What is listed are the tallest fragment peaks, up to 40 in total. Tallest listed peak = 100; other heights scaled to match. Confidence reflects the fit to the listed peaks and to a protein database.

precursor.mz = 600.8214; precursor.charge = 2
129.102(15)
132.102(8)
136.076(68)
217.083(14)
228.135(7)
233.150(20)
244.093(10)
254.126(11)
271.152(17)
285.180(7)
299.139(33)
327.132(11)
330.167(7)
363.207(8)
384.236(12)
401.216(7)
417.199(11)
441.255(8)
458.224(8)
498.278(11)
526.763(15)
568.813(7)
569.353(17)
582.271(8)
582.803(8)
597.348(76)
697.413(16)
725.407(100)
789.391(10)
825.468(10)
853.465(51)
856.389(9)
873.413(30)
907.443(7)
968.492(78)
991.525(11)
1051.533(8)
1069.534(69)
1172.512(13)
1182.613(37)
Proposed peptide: NRIGGVQQDTI
Conf.: 99%
Modifications: none
Molecular formula: C49H85N17O18
Precursor error: +2.0 ppm
Share of listed intensity explained: 67%
Bond coverage: 9 of 10
From protein: Prohibitin-2 (PHB2, Q99623)
Position in protein: 53-63
Order not fixed by the main ion series: N1-R2
Assigned peaks:
y1 132.102
int DT 217.083
int VQ 228.135
y2 233.150
int QD 244.093
b2-NH3 254.126
b2 271.152
y3-H2O 330.167
b7++ 363.207
b3 384.236
b4 441.255
y4-H2O 458.224
b5 498.278
b10-NH3++ 526.763
a6 569.353
b6 597.348
a7 697.413
b7 725.407
a8 825.468
b8 853.465
b9 968.492
b10-H2O 1051.533
b10 1069.534

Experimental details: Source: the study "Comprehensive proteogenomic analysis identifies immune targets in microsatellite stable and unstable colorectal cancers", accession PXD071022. Sample source (organism): Homo sapiens. Experimental condition: material: primary tumor tissue (colon); clinical group: colorectal adenocarcinoma; extract: HLA class I peptides (W6/32 immunoprecipitation). Prep note: protease digestion skipped. Source instrument: Orbitrap Ascend.